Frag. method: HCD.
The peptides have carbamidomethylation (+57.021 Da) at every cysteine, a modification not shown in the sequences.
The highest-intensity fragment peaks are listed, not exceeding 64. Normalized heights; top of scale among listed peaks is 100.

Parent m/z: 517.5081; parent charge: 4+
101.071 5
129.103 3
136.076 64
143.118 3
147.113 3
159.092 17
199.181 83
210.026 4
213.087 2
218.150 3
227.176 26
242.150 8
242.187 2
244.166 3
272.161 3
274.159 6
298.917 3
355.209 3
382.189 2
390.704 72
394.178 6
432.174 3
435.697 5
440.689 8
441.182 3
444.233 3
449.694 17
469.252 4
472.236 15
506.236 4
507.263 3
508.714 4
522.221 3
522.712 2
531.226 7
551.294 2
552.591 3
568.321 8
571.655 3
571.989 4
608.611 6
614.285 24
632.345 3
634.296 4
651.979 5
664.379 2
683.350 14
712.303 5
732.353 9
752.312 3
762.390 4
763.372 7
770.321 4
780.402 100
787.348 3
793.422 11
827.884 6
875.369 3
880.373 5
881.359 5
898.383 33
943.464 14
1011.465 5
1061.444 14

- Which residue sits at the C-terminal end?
  Lysine (K)

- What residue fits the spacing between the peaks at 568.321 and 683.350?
  They sit 115.029 apart, and that matches aspartate (D) (residue mass 115.027).

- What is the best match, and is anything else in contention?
  - IIWGNHSSTQYPDVNHAK (confidence 0.99)

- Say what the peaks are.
  147.113 y_1, 218.150 y_2, 355.209 y_3, 469.252 y_4, 568.321 y_5, 683.350 y_6, 780.402 y_7, 390.704 y_7(2+), 943.464 y_8, 472.236 y_8(2+), 827.884 y_15(2+), 614.285 y_16(3+), 651.979 y_17(3+), 227.176 b_2, 129.103 y_1-H2O, 551.294 y_5-NH3, 762.390 y_7-H2O, 763.372 y_7-NH3, 382.189 y_7-NH3(2+), 199.181 a_2, 213.087 internal PD, 634.296 internal PDVNHA, 101.071 immonium Q, 136.076 immonium Y, 159.092 immonium W

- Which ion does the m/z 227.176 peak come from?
  The m/z 227.176 peak is b_2, meaning the first 2 residues (II), charge 1+.